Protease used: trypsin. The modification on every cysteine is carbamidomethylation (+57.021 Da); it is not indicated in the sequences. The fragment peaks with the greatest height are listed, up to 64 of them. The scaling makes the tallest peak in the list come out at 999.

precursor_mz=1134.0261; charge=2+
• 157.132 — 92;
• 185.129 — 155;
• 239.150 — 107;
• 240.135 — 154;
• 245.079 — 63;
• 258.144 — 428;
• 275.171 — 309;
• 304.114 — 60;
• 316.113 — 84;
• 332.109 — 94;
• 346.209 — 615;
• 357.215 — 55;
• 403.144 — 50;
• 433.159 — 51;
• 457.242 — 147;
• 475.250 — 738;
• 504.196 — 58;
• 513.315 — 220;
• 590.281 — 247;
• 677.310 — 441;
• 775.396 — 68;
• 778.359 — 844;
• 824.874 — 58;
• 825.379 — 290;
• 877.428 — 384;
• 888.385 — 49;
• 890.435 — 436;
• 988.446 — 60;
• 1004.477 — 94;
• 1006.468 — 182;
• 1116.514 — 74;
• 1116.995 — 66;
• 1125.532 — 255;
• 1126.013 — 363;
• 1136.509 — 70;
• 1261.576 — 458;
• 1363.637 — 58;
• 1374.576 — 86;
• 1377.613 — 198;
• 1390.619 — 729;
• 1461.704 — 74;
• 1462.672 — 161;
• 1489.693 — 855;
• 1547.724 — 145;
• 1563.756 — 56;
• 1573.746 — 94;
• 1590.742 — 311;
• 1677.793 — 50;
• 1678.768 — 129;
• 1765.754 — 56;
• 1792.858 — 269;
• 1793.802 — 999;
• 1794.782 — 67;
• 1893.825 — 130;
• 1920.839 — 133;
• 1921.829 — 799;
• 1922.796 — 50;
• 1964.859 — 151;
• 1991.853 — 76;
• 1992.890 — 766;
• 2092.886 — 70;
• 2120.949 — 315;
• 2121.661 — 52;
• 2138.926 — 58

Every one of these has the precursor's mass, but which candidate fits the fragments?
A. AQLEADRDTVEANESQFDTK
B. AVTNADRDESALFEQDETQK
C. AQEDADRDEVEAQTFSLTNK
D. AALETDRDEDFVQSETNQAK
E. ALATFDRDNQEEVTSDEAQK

E = ALATFDRDNQEEVTSDEAQK. Looking at matched b and y ions, we get 1 for A, 4 for B, 1 for C, 3 for D and 22 for E.

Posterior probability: 99%
Peak labels:
* 157.13 = a2
* 185.13 = b2
* 245.08 = DE internal
* 258.14 = y2-NH3
* 275.17 = y2
* 304.11 = TSD internal
* 316.11 = DEA internal
* 332.11 = SDE internal
* 346.21 = y3
* 357.22 = b4
* 403.14 = SDEA internal
* 433.16 = TSDE internal
* 457.24 = y4-H2O
* 475.25 = y4
* 590.28 = y5
* 677.31 = y6
* 778.36 = y7
* 824.87 = y14 2+
* 877.43 = y8
* 888.39 = b16-NH3 2+
* 890.44 = b8
* 988.45 = y9-H2O
* 1004.48 = b9
* 1006.47 = y9
* 1261.58 = b11
* 1377.61 = y12
* 1390.62 = b12
* 1461.70 = a13
* 1489.69 = b13
* 1590.74 = b14
* 1677.79 = b15
* 1893.83 = y16-NH3
* 1921.83 = b17
* 1992.89 = b18
* 2120.95 = b19